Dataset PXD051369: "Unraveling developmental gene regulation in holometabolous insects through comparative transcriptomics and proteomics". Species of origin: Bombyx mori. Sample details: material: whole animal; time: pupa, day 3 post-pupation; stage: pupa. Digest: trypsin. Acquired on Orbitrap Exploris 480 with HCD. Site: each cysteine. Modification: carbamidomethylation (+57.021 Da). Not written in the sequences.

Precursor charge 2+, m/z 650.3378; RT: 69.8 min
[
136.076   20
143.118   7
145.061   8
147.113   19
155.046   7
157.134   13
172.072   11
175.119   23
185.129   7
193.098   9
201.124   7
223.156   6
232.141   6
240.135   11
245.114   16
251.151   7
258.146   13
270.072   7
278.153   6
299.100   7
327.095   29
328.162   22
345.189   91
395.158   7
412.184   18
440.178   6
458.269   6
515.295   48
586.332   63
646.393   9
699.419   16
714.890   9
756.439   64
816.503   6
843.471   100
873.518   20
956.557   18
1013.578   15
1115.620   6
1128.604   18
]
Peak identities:
145.06  int(SG)
155.05  b2-NH3
157.13  int(LA-CO)
172.07  b2
175.12  y1
185.13  int(LA)
201.12  int(LS)
232.14  y2
240.14  int(GLS-H2O)
258.15  int(GLS)
270.07  b3-NH3
327.10  b4-NH3
328.16  y3-NH3
345.19  y3
440.18  b5-NH3
458.27  y4
515.30  y5
586.33  y6
699.42  y7
756.44  y8
843.47  y9
956.56  y10
1013.58  y11
1128.60  y12
Candidate: GNDGLSGLAGIP(ox)GR (prob. 90%)
Elemental formula: C53H90N18O20; Precursor mass error: +2.4 ppm; Explained intensity: 78%; Cleavages seen: 12 of 13; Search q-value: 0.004; Source protein: Collagen IV NC1 domain-containing protein (692625, A0A8R2M9X2); Taxon: Bombyx mori; Neutral mass: 1298.661 Da